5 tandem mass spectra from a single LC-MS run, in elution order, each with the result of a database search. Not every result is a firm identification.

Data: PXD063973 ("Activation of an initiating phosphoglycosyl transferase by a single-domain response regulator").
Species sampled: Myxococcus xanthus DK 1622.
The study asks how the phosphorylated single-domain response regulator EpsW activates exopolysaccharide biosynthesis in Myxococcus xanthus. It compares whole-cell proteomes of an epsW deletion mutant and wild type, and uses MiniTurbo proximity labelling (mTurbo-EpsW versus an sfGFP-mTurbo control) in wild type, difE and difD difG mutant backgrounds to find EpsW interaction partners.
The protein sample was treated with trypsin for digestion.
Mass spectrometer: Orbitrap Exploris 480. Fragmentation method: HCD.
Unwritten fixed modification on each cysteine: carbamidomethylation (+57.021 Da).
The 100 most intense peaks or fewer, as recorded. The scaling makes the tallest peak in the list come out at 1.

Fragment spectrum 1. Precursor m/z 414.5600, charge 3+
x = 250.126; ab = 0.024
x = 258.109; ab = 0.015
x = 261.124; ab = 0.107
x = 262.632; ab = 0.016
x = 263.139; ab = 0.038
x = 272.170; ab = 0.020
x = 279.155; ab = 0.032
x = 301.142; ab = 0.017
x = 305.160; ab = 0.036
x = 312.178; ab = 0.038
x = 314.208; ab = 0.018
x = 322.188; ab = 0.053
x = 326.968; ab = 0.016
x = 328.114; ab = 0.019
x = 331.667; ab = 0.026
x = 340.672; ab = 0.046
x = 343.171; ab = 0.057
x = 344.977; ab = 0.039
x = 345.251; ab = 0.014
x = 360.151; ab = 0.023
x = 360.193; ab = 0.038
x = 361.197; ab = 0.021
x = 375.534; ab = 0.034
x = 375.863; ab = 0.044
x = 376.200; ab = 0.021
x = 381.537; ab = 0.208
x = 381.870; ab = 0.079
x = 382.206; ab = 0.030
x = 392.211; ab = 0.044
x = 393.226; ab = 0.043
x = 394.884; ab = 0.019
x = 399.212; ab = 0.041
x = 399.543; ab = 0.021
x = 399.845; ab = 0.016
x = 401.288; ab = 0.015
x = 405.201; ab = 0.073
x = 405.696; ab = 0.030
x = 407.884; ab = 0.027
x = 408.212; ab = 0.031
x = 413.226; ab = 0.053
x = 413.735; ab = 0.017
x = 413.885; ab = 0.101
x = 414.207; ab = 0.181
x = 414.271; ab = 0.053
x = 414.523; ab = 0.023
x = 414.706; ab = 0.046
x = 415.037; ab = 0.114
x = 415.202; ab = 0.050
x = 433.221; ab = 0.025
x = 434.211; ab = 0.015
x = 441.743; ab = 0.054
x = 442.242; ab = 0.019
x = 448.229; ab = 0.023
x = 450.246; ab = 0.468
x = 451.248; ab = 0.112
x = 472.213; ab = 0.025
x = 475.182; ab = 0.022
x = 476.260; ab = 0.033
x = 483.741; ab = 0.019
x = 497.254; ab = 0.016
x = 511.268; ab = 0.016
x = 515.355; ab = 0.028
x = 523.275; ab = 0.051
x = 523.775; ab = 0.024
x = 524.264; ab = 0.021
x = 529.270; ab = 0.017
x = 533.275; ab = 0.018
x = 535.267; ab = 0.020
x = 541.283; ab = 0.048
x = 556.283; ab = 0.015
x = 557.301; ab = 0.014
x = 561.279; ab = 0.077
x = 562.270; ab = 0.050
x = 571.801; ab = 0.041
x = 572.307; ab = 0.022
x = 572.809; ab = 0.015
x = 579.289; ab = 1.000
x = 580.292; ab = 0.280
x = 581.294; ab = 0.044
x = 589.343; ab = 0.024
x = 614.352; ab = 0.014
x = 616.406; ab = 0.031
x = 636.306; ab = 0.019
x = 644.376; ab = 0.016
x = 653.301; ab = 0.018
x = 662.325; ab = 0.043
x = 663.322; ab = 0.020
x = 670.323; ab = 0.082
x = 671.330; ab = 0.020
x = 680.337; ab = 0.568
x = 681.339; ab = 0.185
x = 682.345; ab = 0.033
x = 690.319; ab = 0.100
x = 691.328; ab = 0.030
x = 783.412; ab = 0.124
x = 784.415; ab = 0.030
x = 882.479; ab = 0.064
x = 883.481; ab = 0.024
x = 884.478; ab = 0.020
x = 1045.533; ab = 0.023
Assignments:
mz,ion
312.178,y2 +HR
541.283,y4 +QT
670.323,y5 +E
783.412,y6 +I
392.211,y6 2+
882.479,y7 +V
441.743,y7 2+
1045.533,y8 +Y
523.275,y8 2+
571.801,y9 2+ +P
381.537,y9 3+
360.193,b3 +VPY
524.264,y4-NH3
262.632,y4-NH3 2+
653.301,y5-NH3
361.197,b3 isotope
381.870,y9 3+ isotope
382.206,y9 3+ 2nd isotope
442.242,y7 2+ isotope
523.775,y8 2+ isotope
572.307,y9 2+ isotope
572.809,y9 2+ 2nd isotope
671.330,y5 isotope
784.415,y6 isotope
883.481,y7 isotope
884.478,y7 2nd isotope
Candidate: VPYVIEQTHR
P(correct): 90%
Alternatives: nothing close
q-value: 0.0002
Protein: ATP-dependent Clp protease proteolytic subunit 1 (clpP1, Q1DAT0)

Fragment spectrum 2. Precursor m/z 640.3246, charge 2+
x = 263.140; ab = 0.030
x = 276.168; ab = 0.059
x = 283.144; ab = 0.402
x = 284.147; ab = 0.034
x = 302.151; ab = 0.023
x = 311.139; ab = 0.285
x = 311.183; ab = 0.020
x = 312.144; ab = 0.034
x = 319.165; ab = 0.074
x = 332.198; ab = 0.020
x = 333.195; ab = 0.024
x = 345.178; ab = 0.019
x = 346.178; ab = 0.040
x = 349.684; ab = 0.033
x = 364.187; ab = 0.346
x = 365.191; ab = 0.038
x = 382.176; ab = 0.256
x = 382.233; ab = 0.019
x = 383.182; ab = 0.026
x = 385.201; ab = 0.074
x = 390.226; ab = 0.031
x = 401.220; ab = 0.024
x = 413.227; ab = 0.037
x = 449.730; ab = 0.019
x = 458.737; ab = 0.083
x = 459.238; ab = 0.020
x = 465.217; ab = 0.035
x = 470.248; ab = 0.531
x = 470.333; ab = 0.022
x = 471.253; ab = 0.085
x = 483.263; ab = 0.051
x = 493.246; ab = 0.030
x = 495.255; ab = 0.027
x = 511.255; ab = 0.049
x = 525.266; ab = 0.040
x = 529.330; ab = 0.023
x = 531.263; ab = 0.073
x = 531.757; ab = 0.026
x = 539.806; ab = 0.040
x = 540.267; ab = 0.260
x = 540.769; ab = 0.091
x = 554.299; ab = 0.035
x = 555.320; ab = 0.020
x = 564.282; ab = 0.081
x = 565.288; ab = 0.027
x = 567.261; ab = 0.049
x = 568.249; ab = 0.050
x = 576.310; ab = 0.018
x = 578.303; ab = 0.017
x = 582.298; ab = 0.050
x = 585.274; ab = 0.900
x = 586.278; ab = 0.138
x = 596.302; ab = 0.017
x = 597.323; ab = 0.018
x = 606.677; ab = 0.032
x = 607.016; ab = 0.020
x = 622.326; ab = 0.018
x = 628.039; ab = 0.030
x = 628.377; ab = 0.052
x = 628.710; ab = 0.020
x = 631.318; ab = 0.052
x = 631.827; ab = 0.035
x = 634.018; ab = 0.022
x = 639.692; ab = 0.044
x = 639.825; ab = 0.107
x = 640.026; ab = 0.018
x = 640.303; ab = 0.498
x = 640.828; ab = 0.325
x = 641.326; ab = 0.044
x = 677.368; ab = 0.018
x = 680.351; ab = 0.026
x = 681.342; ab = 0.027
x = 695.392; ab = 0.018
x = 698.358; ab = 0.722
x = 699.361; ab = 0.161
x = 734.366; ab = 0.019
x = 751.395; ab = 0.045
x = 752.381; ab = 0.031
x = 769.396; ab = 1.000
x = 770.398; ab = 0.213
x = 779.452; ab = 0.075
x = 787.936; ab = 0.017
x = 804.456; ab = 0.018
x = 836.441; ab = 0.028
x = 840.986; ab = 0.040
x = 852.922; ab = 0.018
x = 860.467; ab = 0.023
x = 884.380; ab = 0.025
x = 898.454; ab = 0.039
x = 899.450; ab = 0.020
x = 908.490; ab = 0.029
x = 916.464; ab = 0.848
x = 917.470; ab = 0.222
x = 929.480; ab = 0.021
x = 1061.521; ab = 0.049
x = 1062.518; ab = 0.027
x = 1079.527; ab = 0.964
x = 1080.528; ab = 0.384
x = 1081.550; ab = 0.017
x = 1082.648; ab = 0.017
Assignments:
mz,ion
276.168,y2 +TR
413.227,y3 +H
470.248,y4 +G
585.274,y5 +N[Deamidated]
698.358,y6 +L
349.684,y6 2+
769.396,y7 +A
385.201,y7 2+
916.464,y8 +F
458.737,y8 2+
1079.527,y9 +Y
540.267,y9 2+
364.187,b3 +TVY
511.255,b4 +F
582.298,b5 +A
567.261,y5-H2O
568.249,y5-NH3
680.351,y6-H2O
898.454,y8-H2O
449.730,y8-H2O 2+
1061.521,y9-H2O
531.263,y9-H2O 2+
531.757,y9-NH3 2+
346.178,b3-H2O
493.246,b4-H2O
564.282,b5-H2O
677.368,b6-H2O
483.263,a4
554.299,a5
631.318,prec-H2O 2+
263.140,VY internal
283.144,YF-CO internal
311.139,YF internal
332.198,FAL internal
382.176,YFA internal
284.147,YF-CO internal isotope
312.144,YF internal isotope
365.191,b3 isotope
383.182,YFA internal isotope
459.238,y8 2+ isotope
471.253,y4 isotope
540.769,y9 2+ isotope
565.288,b5-H2O isotope
586.278,y5 isotope
699.361,y6 isotope
770.398,y7 isotope
899.450,y8-H2O isotope
917.470,y8 isotope
1062.518,y9-H2O isotope
1080.528,y9 isotope
Candidate: TVYFALN[Deamidated]GHTR
P(correct): 99%
Alternatives: nothing close
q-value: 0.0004
Protein: Pyruvate carboxylase (pyc, Q1D5L2)

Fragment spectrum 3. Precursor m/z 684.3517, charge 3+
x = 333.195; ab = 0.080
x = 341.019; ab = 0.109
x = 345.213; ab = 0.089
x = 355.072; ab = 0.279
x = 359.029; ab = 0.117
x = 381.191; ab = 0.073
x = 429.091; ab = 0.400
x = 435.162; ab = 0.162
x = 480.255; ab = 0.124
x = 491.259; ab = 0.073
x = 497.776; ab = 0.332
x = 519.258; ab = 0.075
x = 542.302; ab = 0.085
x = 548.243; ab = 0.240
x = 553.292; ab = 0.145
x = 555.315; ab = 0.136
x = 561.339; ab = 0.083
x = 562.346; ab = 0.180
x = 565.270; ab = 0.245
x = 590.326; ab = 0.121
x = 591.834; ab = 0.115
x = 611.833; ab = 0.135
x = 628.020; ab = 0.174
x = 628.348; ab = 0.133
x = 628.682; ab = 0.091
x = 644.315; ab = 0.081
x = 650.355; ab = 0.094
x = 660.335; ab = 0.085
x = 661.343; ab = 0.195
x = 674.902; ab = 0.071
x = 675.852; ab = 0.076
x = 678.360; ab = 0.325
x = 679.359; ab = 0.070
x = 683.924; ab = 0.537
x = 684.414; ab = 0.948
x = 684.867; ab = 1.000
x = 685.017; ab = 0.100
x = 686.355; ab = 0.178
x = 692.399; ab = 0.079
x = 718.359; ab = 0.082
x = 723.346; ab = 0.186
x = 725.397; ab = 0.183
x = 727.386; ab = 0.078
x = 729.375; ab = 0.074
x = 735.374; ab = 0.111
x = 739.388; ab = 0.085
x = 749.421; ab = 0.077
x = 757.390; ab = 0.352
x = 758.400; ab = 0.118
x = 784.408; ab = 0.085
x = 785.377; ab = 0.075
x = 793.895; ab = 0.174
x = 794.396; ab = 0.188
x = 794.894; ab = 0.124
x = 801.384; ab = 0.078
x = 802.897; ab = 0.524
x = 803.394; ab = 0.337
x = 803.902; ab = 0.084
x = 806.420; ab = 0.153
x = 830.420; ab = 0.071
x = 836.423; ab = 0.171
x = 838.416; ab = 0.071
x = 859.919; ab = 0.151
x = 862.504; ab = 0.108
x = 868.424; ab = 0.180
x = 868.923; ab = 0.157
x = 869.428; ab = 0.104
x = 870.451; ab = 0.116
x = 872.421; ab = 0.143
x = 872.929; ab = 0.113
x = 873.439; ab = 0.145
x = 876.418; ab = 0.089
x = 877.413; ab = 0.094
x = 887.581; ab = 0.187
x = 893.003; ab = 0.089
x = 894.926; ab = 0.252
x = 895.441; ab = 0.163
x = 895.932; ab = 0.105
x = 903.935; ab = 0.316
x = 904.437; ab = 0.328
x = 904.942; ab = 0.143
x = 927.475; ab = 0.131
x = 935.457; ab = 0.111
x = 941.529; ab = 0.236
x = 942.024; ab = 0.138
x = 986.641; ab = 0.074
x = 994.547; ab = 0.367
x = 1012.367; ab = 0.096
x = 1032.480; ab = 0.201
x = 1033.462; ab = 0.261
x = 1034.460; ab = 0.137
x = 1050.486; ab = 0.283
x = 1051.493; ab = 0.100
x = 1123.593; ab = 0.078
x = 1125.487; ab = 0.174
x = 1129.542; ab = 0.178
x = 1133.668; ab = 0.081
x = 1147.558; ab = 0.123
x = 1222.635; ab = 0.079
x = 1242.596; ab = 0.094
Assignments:
mz,ion
565.270,b5
678.360,b6 +L
735.374,b7 +G
806.420,b8 +A
935.457,b9 +E
1050.486,b10 +D
1147.558,b11 +P
802.897,b15 2+
868.424,b16 2+ +M
903.935,b17 2+ +A
435.162,b4-NH3
548.243,b5-NH3
660.335,b6-H2O
661.343,b6-NH3
718.359,b7-NH3
1032.480,b10-H2O
1033.462,b10-NH3
1129.542,b11-H2O
686.355,b13-NH3 2+
729.375,b14-H2O 2+
793.895,b15-H2O 2+
794.396,b15-NH3 2+
859.919,b16-NH3 2+
894.926,b17-H2O 2+
895.441,b17-NH3 2+
555.315,PKLSE internal
679.359,b6 isotope
794.894,b15-NH3 2+ isotope
803.394,b15 2+ isotope
803.902,b15 2+ 2nd isotope
868.923,b16 2+ isotope
869.428,b16 2+ 2nd isotope
904.437,b17 2+ isotope
904.942,b17 2+ 2nd isotope
1034.460,b10-NH3 isotope
1051.493,b10 isotope
Candidate: QHDALLGAEDPKLSEMALL
P(correct): 99%
Alternatives: nothing close
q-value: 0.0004
Protein: Propionyl-CoA carboxylase, alpha subunit (pccA, Q1DDA2)

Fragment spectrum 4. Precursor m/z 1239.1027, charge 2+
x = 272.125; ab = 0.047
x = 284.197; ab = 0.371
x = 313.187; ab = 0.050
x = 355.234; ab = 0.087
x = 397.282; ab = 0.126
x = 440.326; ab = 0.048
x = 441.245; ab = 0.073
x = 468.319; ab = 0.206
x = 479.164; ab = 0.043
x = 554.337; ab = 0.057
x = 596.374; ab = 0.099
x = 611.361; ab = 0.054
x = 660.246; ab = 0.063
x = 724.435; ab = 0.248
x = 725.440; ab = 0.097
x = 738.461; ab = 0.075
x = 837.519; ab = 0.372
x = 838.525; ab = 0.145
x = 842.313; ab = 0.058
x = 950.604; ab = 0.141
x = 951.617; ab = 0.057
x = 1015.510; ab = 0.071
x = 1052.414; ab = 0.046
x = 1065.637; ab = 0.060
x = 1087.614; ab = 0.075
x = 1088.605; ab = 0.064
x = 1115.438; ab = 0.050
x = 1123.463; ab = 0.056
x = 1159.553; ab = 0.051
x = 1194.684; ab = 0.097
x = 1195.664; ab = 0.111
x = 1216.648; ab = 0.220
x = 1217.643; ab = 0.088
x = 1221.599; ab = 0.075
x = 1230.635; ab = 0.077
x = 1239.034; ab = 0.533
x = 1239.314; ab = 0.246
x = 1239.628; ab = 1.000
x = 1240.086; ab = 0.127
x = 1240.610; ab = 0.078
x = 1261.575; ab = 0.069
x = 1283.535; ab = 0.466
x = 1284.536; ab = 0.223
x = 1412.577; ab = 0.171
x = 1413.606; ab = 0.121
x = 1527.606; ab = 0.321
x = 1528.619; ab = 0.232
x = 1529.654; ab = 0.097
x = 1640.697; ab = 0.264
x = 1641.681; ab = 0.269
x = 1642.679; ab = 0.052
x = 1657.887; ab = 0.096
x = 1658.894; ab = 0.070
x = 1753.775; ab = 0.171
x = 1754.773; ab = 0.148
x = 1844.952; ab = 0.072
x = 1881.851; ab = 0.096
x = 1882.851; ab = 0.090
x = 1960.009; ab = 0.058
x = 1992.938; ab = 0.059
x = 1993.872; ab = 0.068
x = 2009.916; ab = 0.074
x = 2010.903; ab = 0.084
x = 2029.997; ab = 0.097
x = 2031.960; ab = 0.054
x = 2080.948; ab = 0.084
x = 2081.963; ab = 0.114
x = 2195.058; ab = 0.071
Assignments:
mz,ion
842.313,y9
1115.438,y12 +SSV
1283.535,y14 +PA
1412.577,y15 +E
1527.606,y16 +D
1640.697,y17 +L
1753.775,y18 +L
1881.851,y19 +Q
2009.916,y20 +Q
2080.948,y21 +A
284.197,b3 +ALV
397.282,b4 +I
468.319,b5 +A
596.374,b6 +Q
724.435,b7 +Q
837.519,b8 +L
950.604,b9 +L
1065.637,b10 +D
1194.684,b11 +E
2029.997,b20
440.326,a5
272.125,EAA internal
313.187,IAQ internal
355.234,QLL internal
441.245,IAQQ internal
725.440,b7 isotope
838.525,b8 isotope
1284.536,y14 isotope
1528.619,y16 isotope
1754.773,y18 isotope
1882.851,y19 isotope
2010.903,y20 isotope
2081.963,y21 isotope
Candidate: ALVIAQQLLDEPASSVADDASEAAA + a sodium ion in place of a proton (+21.982 Da) (site open)
P(correct): 90%
Alternatives: nothing close
Protein: Response regulator FrzS (frzS, Q1D4U9)

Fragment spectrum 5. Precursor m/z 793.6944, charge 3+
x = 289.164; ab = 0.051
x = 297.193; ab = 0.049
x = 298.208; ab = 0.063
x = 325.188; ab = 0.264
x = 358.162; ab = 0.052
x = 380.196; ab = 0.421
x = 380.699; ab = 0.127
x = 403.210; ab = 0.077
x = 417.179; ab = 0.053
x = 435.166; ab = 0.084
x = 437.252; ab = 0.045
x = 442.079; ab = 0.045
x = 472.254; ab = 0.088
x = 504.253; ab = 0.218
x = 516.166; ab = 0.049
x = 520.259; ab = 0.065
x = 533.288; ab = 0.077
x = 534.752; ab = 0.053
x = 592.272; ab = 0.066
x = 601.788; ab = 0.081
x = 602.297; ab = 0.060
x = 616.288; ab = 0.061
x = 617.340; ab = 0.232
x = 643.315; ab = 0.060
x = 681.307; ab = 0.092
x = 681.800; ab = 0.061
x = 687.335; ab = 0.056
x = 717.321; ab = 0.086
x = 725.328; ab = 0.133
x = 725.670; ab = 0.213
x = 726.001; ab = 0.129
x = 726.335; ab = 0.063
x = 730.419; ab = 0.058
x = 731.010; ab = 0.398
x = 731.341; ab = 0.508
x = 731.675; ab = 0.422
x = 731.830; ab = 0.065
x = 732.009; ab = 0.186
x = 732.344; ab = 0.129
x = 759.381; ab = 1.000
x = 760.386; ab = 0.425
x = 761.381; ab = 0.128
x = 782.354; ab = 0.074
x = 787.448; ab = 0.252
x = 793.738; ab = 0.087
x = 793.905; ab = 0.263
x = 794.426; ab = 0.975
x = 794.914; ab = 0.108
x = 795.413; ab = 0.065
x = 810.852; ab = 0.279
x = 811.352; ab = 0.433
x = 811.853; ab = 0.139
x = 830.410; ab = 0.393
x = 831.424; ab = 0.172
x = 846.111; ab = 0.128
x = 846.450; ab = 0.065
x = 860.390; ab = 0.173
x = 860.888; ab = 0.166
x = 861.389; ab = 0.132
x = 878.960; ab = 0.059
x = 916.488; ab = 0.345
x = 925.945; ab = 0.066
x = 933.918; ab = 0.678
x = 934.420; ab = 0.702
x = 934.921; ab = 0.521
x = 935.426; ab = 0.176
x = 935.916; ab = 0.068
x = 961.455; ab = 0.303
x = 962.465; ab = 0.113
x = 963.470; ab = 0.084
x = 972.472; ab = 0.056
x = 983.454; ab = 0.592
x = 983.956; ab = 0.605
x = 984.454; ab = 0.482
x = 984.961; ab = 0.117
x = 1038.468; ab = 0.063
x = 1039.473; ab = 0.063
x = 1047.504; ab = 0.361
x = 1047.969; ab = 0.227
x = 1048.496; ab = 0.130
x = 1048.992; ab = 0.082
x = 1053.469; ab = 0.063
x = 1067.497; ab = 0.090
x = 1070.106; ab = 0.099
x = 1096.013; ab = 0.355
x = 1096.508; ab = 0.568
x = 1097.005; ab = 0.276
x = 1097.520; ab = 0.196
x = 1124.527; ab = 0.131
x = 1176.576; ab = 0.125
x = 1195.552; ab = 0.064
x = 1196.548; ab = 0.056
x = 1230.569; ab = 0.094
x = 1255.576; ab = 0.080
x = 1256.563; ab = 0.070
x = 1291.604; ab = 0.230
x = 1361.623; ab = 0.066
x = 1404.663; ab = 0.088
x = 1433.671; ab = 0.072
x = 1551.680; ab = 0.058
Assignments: no ion series assigned
Candidate: unassigned